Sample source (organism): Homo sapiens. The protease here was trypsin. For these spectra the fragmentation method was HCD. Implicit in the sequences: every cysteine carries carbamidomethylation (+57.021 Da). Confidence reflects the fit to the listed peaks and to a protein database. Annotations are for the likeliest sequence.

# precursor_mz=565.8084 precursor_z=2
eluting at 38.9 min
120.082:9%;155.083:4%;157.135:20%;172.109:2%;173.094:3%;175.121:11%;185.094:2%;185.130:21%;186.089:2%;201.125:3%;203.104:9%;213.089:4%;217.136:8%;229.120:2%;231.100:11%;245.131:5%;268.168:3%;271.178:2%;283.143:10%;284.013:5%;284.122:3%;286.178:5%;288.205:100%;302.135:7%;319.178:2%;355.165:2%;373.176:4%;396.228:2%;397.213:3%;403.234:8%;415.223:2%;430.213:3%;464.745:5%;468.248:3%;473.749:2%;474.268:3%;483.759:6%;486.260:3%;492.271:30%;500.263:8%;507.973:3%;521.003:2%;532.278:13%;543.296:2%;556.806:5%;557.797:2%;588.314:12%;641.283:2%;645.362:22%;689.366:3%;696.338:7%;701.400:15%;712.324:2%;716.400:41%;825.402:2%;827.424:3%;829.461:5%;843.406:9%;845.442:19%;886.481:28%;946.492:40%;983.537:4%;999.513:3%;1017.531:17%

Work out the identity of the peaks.
int. AT-H2O = 155.083, a(2) = 157.135, int. AT = 173.094, y(1) = 175.121, b(2) = 185.130, int. N[Deamidated]I-CO = 201.125, int. TE-CO = 203.104, int. TE-H2O = 213.089, int. N[Deamidated]I = 229.120, int. TE = 231.100, b(3)-H2O = 268.168, y(2)-NH3 = 271.178, b(3) = 286.178, y(2) = 288.205, int. ATE = 302.135, int. ATEA = 373.176, b(4)-H2O = 397.213, y(3) = 403.234, b(4) = 415.223, y(8)-H2O 2+ = 464.745, b(5)-H2O = 468.248, y(8) 2+ = 473.749, b(5) = 486.260, y(9)-H2O 2+ = 500.263, y(4) = 532.278, precursor-H2O 2+ = 556.806, y(5) = 645.362, y(6) = 716.400, b(8)-H2O = 825.402, y(7) = 845.442, y(8) = 946.492, y(9)-H2O = 999.513, y(9) = 1017.531

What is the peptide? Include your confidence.
IATEALEN[Deamidated]IR, 0.98

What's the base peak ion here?
The annotation at m/z 288.205 is y(2), which stands for the last 2 residues (IR), charge 1+.